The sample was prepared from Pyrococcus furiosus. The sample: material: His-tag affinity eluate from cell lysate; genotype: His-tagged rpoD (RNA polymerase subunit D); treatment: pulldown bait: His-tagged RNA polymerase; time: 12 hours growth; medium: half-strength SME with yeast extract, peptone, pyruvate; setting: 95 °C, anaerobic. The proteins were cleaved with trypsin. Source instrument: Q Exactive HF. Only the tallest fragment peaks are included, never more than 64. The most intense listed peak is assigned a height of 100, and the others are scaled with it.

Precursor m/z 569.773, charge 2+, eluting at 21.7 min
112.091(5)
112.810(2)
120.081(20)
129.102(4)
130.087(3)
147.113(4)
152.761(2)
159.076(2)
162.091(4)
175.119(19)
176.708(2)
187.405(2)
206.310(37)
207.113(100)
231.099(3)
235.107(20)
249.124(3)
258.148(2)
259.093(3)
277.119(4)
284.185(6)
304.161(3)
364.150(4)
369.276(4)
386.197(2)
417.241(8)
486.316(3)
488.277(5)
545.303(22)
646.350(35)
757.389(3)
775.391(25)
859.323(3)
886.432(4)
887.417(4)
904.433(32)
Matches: {"SFEETGAIER": "99%"}
Modifications: none
Formula: C48H75N13O19
Theoretical neutral mass: 1137.5302 Da
Bond coverage: 8 of 9
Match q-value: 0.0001
Protein match: A-type ATP synthase subunit B (atpB, Q8U4A5)
Organism: Pyrococcus furiosus
Matched peaks:
| m/z | ion |
|---|---|
| 120.081 | immonium F |
| 159.076 | int. TG |
| 175.119 | y1 |
| 207.113 | a2 |
| 231.099 | int. ET |
| 235.107 | b2 |
| 249.124 | int. FE-CO |
| 259.093 | int. EE |
| 277.119 | int. FE |
| 304.161 | y2 |
| 364.150 | b3 |
| 417.241 | y3 |
| 488.277 | y4 |
| 545.303 | y5 |
| 646.350 | y6 |
| 757.389 | y7-H2O |
| 775.391 | y7 |
| 886.432 | y8-H2O |
| 904.433 | y8 |